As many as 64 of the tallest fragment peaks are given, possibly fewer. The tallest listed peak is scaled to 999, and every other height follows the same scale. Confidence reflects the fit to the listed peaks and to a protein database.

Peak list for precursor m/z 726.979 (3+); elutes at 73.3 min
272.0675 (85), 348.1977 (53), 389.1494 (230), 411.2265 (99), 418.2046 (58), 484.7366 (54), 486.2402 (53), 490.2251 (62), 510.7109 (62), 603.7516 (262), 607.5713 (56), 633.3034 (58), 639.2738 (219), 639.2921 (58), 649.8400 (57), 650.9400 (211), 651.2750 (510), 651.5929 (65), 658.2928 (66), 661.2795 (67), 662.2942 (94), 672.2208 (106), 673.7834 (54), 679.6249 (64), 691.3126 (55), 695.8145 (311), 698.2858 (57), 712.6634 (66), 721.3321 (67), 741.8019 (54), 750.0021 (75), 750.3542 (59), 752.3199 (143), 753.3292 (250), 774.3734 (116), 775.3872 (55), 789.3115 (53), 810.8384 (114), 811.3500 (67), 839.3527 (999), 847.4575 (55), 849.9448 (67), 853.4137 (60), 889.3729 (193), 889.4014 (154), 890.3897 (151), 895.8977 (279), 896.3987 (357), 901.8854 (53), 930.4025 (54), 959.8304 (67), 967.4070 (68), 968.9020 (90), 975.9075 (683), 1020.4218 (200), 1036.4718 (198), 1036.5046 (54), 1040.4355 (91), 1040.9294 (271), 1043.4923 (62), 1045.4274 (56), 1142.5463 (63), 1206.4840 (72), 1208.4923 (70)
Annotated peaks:
y4 490.2251
y6 752.3199
y7 889.3729
y8 1020.4218
y8²⁺ 510.7109
y9 1206.4840
y9²⁺ 603.7516
y10²⁺ 639.2738
y11²⁺ 695.8145
y12²⁺ 753.3292
y13²⁺ 810.8384
y14²⁺ 839.3527
y15²⁺ 895.8977
y16²⁺ 975.9075
y16³⁺ 650.9400
y17²⁺ 1040.4355
b3 389.1494
b7 789.3115
y16-NH3²⁺ 967.4070
y15²⁺+i 896.3987
Best hit: VEC(cam)IGDDIAWMHFDEEGR
Match confidence: 0.99
Modifications: carbamidomethylation on C3 | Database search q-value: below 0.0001 | Residues the ladder does not order: F13-D14, E15-R18

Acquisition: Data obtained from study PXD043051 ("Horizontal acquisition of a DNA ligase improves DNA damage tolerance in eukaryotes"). Species sampled: Adineta vaga. Protease used: trypsin. The instrument used was timsTOF Pro.